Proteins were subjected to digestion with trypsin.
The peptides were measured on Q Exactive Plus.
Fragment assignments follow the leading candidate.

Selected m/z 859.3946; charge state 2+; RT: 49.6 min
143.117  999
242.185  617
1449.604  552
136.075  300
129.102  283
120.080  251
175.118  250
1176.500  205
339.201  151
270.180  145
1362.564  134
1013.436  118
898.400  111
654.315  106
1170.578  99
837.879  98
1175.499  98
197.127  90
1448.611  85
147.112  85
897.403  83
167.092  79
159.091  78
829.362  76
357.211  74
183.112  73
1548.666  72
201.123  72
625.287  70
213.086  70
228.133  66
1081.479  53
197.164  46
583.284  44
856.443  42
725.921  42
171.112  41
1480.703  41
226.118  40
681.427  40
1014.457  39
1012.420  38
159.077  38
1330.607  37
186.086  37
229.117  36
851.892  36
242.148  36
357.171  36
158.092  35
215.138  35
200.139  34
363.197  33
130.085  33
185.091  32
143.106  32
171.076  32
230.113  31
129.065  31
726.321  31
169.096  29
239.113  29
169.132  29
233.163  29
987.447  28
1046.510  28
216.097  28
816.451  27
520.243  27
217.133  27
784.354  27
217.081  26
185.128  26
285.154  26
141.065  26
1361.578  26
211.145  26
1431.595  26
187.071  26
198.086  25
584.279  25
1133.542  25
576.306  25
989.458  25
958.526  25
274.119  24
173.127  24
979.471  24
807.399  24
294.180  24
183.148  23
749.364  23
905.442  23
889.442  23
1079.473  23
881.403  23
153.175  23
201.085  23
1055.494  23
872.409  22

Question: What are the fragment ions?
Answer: y1 (175.118); y3 (363.197); y5 (583.284); y6 (654.315); y8 (897.403); y9 (1012.420); y10 (1175.499); y11 (1361.578); y12 (1448.611); b1 (171.112); b2 (270.180); b3 (357.211); y1-NH3 (158.092); y12-NH3 (1431.595); b3-H2O (339.201); a1 (143.117); a2 (242.185); int(AG) (129.065); int(EA) (201.085); int(SW) (274.119); immonium Y (136.075); immonium W (159.091)

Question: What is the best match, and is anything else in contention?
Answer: [+57.0215]-LVSWYDNEAGYSTR - 90%

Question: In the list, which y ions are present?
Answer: y1, y3, y5, y6, y8, y9, y10, y11 and y12.